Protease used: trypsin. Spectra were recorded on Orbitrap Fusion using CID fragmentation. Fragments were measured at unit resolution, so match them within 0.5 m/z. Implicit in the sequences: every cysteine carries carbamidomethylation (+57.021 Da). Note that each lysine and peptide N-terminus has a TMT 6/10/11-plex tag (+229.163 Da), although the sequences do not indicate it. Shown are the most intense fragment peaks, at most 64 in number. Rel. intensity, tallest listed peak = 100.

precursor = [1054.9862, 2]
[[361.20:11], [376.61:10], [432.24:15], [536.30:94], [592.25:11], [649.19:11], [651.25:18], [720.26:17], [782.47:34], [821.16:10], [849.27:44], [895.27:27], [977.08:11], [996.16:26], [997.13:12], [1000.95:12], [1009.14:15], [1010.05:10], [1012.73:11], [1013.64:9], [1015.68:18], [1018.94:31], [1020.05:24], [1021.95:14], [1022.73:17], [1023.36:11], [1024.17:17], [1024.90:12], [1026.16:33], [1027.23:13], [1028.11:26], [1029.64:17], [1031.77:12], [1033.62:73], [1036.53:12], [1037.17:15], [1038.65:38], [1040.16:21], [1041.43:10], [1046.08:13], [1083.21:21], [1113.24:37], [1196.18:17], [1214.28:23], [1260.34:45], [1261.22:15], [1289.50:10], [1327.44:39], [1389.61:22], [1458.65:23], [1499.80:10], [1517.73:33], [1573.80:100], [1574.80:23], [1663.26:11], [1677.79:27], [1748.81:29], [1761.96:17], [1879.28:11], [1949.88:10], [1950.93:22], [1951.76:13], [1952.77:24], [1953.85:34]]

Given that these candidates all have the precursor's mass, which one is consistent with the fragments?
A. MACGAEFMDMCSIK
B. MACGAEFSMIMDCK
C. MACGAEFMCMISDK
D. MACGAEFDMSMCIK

Candidate B. Counting the matched b and y ions gives 14 for A, 24 for B, 14 for C and 14 for D.

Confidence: 99%
Fragment ions:
- b1, 361.20
- b2, 432.24
- y2, 536.30
- b3, 592.25
- b4, 649.19
- y3, 651.25
- b5, 720.26
- y4, 782.47
- b6, 849.27
- y5, 895.27
- b7, 996.16
- b7 13C, 997.13
- y6, 1026.16
- y6 13C, 1027.23
- parent-H2O++, 1046.08
- b8, 1083.21
- y7, 1113.24
- b9, 1214.28
- y8, 1260.34
- y8 13C, 1261.22
- b10, 1327.44
- y9, 1389.61
- b11, 1458.65
- y11, 1517.73
- b12, 1573.80
- b12 13C, 1574.80
- y12, 1677.79
- y13, 1748.81